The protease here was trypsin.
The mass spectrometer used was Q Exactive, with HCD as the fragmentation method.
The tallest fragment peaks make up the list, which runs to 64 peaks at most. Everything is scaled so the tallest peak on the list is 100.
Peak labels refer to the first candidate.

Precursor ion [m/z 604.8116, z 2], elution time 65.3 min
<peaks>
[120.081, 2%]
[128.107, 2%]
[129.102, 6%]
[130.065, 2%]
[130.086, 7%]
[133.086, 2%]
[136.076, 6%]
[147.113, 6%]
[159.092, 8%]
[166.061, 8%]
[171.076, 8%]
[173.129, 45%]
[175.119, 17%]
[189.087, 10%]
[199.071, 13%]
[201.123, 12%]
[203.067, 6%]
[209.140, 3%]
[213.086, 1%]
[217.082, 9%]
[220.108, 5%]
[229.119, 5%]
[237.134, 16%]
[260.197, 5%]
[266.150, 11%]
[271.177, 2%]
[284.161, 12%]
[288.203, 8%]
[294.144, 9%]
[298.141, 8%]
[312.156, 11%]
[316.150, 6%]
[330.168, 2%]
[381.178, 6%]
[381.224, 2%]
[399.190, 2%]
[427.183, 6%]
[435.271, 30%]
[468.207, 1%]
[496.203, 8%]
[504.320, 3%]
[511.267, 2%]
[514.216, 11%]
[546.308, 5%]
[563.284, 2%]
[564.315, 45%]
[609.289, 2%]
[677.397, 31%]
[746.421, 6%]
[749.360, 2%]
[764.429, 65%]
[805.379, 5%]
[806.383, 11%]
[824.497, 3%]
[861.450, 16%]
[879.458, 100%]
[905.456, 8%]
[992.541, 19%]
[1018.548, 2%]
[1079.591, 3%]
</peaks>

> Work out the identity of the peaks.
175.119: y1 +R | 288.203: y2 +L | 435.271: y3 +F | 564.315: y4 +E | 677.397: y5 +L | 764.429: y6 +S | 879.458: y7 +D | 992.541: y8 +I | 217.082: b2 +ES | 330.168: b3 +I | 271.177: y2-17 | 546.308: y4-18 | 746.421: y6-18 | 861.450: y7-18 | 199.071: b2-18 | 312.156: b3-18 | 427.183: b4-18 | 514.216: b5-18 | 189.087: a2 | 173.129: internal-SI-28 | 201.123: internal-SI | 203.067: internal-DS | 229.119: internal-ID | 298.141: internal-SID-18 | 316.150: internal-SID | 120.081: imm. F

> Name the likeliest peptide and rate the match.
1. ESIDSLEFLR (99%)

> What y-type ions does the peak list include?
y1, y2, y3, y4, y5, y6, y7 and y8.

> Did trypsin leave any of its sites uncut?
Zero.

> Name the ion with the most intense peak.
At m/z 879.458: y7, corresponding to the last 7 residues (DSLEFLR), charge 1+.

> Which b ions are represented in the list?
b2 and b3.